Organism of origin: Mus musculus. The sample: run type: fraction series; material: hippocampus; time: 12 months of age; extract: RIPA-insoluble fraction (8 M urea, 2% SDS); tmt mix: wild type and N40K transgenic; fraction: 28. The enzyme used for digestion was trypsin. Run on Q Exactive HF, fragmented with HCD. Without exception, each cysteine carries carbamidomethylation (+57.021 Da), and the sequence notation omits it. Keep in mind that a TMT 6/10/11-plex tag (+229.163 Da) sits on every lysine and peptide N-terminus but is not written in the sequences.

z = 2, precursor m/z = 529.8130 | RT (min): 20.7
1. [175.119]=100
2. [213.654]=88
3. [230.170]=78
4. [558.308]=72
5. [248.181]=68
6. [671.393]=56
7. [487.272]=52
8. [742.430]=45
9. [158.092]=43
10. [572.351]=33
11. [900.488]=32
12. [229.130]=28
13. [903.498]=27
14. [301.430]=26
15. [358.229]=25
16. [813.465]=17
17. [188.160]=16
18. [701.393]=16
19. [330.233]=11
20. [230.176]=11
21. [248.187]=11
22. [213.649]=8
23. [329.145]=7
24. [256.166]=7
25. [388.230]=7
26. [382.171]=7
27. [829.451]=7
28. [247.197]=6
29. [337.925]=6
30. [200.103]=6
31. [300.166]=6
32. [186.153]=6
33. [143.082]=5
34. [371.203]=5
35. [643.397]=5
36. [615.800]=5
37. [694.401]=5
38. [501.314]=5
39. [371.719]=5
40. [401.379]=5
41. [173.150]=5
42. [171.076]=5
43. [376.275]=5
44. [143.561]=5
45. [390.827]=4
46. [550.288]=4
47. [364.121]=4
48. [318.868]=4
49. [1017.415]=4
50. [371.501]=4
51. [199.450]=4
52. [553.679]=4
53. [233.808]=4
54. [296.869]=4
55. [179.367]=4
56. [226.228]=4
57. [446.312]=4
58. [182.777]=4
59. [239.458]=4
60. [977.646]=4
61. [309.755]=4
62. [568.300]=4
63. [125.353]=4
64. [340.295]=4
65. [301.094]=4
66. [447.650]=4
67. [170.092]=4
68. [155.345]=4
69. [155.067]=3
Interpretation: QEALAAAR (uncertain, 50%); alternatively QEAIAAAR (uncertain, 50%)
Measured neutral mass: 1057.611 Da
Peak labels for the leading candidate: 175.119 (y1), 388.230 (y4), 501.314 (y5), 572.351 (y6), 701.393 (y7), 358.229 (b1), 487.272 (b2), 558.308 (b3), 671.393 (b4), 742.430 (b5), 813.465 (b6), 158.092 (y1-17), 229.130 (y2-17), 300.166 (y3-17), 371.203 (y4-17), 330.233 (a1), 643.397 (a4), 143.082 (int(AA)), 256.166 (int(ALA)), 230.170 (intact tag)